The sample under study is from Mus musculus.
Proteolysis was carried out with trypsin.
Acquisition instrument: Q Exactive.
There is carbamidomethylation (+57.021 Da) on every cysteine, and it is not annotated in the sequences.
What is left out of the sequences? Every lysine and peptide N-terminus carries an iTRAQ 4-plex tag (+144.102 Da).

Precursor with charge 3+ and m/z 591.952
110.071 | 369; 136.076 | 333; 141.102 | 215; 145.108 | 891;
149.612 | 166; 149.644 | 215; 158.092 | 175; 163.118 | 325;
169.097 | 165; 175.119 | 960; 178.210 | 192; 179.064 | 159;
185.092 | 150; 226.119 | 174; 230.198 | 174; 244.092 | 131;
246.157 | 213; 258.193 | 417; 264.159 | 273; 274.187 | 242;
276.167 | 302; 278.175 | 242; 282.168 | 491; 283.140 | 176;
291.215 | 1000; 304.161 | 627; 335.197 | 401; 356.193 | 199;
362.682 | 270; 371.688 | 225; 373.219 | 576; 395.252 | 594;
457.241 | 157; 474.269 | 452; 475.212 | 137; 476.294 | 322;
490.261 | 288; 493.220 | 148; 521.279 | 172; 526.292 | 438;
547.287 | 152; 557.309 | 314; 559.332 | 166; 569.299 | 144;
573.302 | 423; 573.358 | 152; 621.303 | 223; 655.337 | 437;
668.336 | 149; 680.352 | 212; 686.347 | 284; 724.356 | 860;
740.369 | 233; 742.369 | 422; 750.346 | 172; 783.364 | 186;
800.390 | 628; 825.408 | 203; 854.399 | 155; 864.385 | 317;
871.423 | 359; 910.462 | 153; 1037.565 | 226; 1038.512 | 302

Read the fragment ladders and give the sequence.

Precursor record: m/z 591.952 | charge 3+ | neutral mass 1772.834 Da.

Reading the y ions from the C-terminus, with water plus a proton (19.018) as the start:
y1 175.119: +156.101 = R
y2 276.167: +101.048 = T
y3 373.219: +97.052 = P
y4 474.269: +101.050 = T
y5 621.303: +147.034 = M(+15.99)
y6 750.346: +129.043 = E
y7 864.385: +114.039 = N
Interval from the last y ion to the full peptide (MH+): 909.46 = residues not identified by this step

b series, read from the N-terminus, beginning at a proton (1.007):
b1 282.168: +281.161 = H with the terminal +144.10
b2 395.252: +113.084 = L/I
b3 526.292: +131.040 = M
b4 655.337: +129.045 = E
b5 742.369: +87.032 = S
b7 910.462: +168.093 = a mass that would fit A + P

Result: HLMES<gap 168.093>NEM[Oxidation]TPTR, incomplete where a mass is shown. Mass does not tell L from I, so L stands for either.

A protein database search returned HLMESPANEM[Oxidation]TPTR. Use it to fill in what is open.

PA weighs 168.090, for the gap of 168.093.
Peptide mass: 1772.831 Da (calculated).

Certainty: 99%
Ions assigned: 110.071 = H immonium; 145.108 = intact tag; 158.092 = y1-NH3; 175.119 = y1; 276.167 = y2; 282.168 = b1; 283.140 = int(PAN); 356.193 = y3-NH3; 362.682 = b5-H2O^2+; 371.688 = b5^2+; 373.219 = y3; 395.252 = b2; 457.241 = y4-NH3; 474.269 = y4; 526.292 = b3; 557.309 = y5-CH4SO; 621.303 = y5; 655.337 = b4; 686.347 = y6-CH4SO; 724.356 = b5-H2O; 742.369 = b5; 750.346 = y6; 800.390 = y7-CH4SO; 864.385 = y7; 871.423 = y8-CH4SO; 910.462 = b7